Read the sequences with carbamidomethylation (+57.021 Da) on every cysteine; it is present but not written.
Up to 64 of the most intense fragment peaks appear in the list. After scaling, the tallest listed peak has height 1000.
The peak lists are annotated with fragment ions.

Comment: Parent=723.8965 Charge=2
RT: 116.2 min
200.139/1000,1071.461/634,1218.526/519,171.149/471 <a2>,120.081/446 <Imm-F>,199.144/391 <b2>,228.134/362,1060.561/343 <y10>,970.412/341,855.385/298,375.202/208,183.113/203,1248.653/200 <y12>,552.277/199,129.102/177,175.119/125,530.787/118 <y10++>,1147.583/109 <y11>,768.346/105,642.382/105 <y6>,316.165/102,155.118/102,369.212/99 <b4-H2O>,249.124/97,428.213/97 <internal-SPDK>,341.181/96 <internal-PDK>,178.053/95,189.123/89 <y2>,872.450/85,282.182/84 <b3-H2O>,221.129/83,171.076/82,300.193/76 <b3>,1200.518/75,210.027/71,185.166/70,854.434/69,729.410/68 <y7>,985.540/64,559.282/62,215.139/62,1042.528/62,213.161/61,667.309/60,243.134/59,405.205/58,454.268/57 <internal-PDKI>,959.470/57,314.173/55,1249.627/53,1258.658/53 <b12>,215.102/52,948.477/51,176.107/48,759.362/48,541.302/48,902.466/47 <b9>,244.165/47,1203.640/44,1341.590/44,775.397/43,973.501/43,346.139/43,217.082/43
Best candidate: VVTSPSFSPDKILG, probability 0.99
Elemental formula: C66H107N15O21
Calculated mass: 1445.7766 Da
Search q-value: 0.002
Species: Staphylococcus aureus
Termini: one end was not made by the enzyme
Order not fixed by the main ion series: P5-F7, D10-I12, L13-G14

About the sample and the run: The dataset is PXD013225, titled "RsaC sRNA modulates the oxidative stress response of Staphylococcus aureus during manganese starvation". Taxon: Staphylococcus aureus. Recorded for this sample: material: cytoplasmic proteins; method: label-free nanoLC-MS/MS. Digestion of the proteins employed trypsin.